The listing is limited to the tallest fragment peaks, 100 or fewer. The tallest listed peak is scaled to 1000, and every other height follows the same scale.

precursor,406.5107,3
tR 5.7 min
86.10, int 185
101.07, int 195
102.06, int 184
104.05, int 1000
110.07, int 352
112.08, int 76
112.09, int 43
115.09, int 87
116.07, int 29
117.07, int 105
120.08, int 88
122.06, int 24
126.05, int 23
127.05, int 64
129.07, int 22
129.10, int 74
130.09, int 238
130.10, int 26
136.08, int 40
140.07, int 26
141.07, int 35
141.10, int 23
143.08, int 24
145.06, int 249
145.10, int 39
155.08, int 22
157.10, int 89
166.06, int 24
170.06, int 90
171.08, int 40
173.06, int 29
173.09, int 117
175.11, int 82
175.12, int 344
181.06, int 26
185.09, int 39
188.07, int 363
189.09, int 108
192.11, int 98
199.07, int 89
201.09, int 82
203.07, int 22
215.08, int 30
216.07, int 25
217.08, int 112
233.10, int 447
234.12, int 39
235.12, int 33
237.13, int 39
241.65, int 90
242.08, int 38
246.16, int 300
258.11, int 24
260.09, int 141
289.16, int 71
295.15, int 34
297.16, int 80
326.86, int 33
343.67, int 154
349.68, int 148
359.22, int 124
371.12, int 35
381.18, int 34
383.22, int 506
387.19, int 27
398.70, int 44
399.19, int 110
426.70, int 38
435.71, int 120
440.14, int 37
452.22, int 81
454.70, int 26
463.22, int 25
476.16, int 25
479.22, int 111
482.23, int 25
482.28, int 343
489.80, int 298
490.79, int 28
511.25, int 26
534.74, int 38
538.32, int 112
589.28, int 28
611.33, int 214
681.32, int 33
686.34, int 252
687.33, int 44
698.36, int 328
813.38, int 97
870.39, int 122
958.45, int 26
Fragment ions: {"y1": 175.12, "y2": 246.16, "y3": 383.22, "y3^2+": 192.11, "y4": 482.28, "y4^2+": 241.65, "y5": 611.33, "y6": 698.36, "y6^2+": 349.68, "y7": 813.38, "y8^2+": 435.71, "y9^2+": 479.22, "y5-H2O^2+": 297.16, "y8-H2O^2+": 426.70, "y10-H2O^2+": 534.74, "a2": 233.10, "int. SG-CO": 117.07, "int. SG-H2O": 127.05, "int. SG": 145.06, "int. GD": 173.06, "int. ES-CO": 189.09, "int. ES-H2O": 199.07, "int. DS": 203.07, "int. ES": 217.08, "int. VH": 237.13, "int. SGD-H2O": 242.08, "int. SGD": 260.09, "imm. E": 102.06, "imm. M": 104.05, "imm. H": 110.07, "imm. R-NH3": 112.09}
Sequence: MESGDSEVHAR
Confidence: very high
Formula: C47H76N16O20S | Mass error: -3.3 ppm | Share of listed intensity explained: 58% | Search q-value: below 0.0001 | Protein match: Peptidylprolyl cis-trans isomerase (MXAN_0468, Q1DF35) | Residues: 173-183 | Observed mass: 1216.510 Da | Order taken from the database: M1-E2

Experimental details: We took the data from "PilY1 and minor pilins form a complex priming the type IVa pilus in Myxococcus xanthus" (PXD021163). Biological source: Myxococcus xanthus DK 1622. Recorded for this sample: strain: DK1622 derivative. Proteolysis: trypsin. Mass spectrometer used: Q Exactive.